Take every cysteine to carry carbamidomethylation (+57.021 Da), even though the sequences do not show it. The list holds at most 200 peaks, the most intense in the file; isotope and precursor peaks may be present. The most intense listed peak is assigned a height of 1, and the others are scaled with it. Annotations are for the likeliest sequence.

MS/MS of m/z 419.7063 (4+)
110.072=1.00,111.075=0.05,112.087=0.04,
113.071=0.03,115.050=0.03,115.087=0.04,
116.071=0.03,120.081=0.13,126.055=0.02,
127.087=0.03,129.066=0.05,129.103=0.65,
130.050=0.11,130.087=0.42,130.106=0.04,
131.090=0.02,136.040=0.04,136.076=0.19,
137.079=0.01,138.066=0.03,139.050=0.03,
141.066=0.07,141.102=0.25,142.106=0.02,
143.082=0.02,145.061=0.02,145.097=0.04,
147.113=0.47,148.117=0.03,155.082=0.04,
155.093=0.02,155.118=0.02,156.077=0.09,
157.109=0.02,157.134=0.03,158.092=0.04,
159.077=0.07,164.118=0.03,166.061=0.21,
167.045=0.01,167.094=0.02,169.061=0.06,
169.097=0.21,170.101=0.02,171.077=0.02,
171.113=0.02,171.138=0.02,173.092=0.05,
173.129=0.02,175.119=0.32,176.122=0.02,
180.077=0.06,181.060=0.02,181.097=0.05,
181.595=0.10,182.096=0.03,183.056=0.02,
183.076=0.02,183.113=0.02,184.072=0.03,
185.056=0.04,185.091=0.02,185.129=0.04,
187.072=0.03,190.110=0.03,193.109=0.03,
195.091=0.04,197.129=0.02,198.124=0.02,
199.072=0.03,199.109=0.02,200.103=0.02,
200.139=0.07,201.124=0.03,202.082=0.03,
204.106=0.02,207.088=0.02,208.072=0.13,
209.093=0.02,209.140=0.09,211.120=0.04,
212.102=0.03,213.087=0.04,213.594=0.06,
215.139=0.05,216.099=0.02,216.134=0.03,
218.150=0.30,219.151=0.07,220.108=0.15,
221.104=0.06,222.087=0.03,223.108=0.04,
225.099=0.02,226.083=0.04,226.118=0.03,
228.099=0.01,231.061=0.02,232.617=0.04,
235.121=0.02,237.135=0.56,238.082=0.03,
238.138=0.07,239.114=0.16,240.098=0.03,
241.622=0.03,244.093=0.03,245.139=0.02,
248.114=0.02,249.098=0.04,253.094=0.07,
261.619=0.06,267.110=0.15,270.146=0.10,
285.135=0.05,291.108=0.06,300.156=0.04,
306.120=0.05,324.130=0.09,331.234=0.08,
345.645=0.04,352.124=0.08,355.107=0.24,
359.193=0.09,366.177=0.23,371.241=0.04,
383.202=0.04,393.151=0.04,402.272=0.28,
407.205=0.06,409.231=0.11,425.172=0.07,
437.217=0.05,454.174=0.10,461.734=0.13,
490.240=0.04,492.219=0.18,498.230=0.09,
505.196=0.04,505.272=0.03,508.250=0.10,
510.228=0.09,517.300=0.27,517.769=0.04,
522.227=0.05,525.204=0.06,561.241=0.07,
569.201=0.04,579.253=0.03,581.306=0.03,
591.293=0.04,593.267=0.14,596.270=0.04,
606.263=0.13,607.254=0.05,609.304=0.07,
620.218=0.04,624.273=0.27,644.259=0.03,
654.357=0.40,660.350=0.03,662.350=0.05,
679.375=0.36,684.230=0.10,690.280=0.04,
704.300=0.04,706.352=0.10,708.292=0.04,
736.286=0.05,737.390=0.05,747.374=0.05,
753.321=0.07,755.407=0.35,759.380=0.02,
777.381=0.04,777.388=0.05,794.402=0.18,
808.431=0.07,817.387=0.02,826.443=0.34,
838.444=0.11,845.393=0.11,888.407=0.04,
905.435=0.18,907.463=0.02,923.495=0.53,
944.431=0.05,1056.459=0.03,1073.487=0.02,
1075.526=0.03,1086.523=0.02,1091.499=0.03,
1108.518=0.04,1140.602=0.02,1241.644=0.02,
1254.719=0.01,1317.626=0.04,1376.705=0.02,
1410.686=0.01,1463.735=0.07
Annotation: 147.11 -> y1, 218.15 -> y2, 331.23 -> y3, 402.27 -> y4, 517.30 -> y5, 654.36 -> y6, 755.41 -> y7, 826.44 -> y8, 923.50 -> y9, 237.14 -> b2, 366.18 -> b3, 212.10 -> b4++, 510.23 -> b5, 624.27 -> b6, 753.32 -> b7, 129.10 -> y1-H2O, 130.09 -> y1-NH3, 200.14 -> y2-H2O, 201.12 -> y2-NH3, 737.39 -> y7-H2O, 808.43 -> y8-H2O, 517.77 -> y10-H2O++, 492.22 -> b5-H2O, 606.26 -> b6-H2O, 736.29 -> b7-NH3, 209.14 -> a2, 141.10 -> int. PA-CO, 145.06 -> int. GS, 145.10 -> int. AT-CO, 155.08 -> int. AT-H2O, 157.13 -> int. AL-CO, 159.08 -> int. EG-CO, 169.06 -> int. EG-H2O, 169.10 -> int. PA, 173.09 -> int. AT, 184.07 -> int. SN-H2O, 185.13 -> int. AL, 187.07 -> int. EG, 202.08 -> int. SN, 211.12 -> int. TH-CO, 216.10 -> int. NE-CO, 221.10 -> int. TH-H2O, 225.10 -> int. HN[+0.9840]-CO, 226.08 -> int. NE-H2O, 239.11 -> int. TH, 244.09 -> int. NE, 249.10 -> int. HE-H2O, 253.09 -> int. HN[+0.9840], 267.11 -> int. HE, 270.15 -> int. PAT, 300.16 -> int. N[+0.9840]AL, 306.12 -> int. HEG-H2O, 324.13 -> int. HEG, 407.21 -> int. PATH, 437.22 -> int. HN[+0.9840]AL, 522.23 -> int. PATHN[+0.9840], 593.27 -> int. PATHN[+0.9840]A, 110.07 -> immonium H, 111.08 -> immonium H isotope, 130.11 -> y1-H2O isotope, 131.09 -> y1-NH3 isotope, 142.11 -> int. PA-CO isotope, 148.12 -> y1 isotope, 170.10 -> int. PA isotope, 238.14 -> b2 isotope
Candidate peptides: {"VHEGSNEPATHN[+0.9840]ALAK": "firm, 99%"}
PTMs: deamidation on N12
Monoisotopic mass: 1674.7962 Da
Precursor mass error: -0.0 ppm
Cleavages seen: 14 of 15
Observed mass: 1674.796 Da

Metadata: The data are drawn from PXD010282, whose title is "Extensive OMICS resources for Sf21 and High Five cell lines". Species in the dataset: Spodoptera frugiperda and Trichoplusia ni. Protein cleavage by trypsin. The peak lists were processed by MaxQuant, which moves fragments of known charge to their 1+ m/z.